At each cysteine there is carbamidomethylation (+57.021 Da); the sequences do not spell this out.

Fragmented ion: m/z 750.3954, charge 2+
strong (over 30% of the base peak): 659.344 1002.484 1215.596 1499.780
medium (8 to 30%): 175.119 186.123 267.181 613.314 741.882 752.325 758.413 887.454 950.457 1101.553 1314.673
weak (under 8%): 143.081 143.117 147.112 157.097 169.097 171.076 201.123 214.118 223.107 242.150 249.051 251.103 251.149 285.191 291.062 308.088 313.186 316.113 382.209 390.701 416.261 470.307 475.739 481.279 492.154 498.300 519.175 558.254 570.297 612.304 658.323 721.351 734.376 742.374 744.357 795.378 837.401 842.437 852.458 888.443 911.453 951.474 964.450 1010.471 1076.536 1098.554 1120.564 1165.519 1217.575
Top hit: GKVNVDEVGGEALGR, 0.99
Modifications: none; Calculated mass: 1498.7740 Da; Intensity explained: 73%; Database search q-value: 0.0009; Species: Homo sapiens; Specificity: one end was not made by the enzyme; Order not shown by the fragments: G1-K2, G9-E11, A12-G14
Peak assignments: 1499.780: prec, 1002.484: y10, 1215.596: y12, 659.344: y7, 1314.673: y13, 758.413: y8, 186.123: b2, 1101.553: y11, 887.454: y9, 267.181: b3-H2O, 175.119: y1, 741.882: prec-NH3++, 285.191: b3, 498.300: b5, 416.261: y4, 742.374: b7, 382.209: b4-NH3, 242.150: int ALG, 470.307: a5, 214.118: int VN, 481.279: b5-NH3, 157.097: int VG, 313.186: int VNV, 169.097: b2-NH3

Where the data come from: Source species: Homo sapiens. Observational proteomic study comparing podocyte proteins in laser-microdissected glomeruli from kidney biopsies of adults with minimal change disease and primary focal segmental glomerulosclerosis against membranous nephropathy (proteinuric control) and time-zero kidney transplant biopsies (nonproteinuric control). Each case was processed and analysed separately by label-free LC-MS/MS. Experimental condition: material: kidney glomeruli (laser-microdissected, FFPE biopsy); clinical group: primary focal segmental glomerulosclerosis. Protease: trypsin. Instrument | Q Exactive.